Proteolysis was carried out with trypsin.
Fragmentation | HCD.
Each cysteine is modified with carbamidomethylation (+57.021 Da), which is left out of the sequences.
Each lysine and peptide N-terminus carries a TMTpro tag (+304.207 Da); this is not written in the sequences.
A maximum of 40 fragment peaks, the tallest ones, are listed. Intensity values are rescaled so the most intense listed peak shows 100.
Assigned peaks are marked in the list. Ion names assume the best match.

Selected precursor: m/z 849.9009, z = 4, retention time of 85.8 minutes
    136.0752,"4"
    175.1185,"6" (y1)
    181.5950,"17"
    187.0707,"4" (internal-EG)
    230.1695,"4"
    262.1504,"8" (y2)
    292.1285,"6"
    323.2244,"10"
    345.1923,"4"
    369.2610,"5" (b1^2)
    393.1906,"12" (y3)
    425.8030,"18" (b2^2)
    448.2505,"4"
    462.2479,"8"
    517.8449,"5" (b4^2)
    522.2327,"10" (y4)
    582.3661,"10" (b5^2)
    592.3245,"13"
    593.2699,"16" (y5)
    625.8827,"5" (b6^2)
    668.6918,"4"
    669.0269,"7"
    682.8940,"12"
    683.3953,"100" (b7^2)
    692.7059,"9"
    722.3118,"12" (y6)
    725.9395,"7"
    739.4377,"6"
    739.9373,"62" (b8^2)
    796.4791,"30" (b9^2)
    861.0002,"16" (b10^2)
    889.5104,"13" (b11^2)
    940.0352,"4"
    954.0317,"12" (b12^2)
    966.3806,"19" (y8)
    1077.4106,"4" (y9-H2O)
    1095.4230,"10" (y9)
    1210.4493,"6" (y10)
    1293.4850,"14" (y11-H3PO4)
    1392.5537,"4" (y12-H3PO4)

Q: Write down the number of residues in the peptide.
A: 24 amino acid residues.

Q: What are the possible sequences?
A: KLPSESDLLEGEVT(ph)DEDEEAEMSR
Conf.: secure

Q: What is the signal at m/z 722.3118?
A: It is y6 at m/z 722.3118: the last 6 residues (EAEMSR), charge 1+.

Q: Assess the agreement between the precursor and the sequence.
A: We calculate m/z 849.9029, so the error is -2.3 ppm.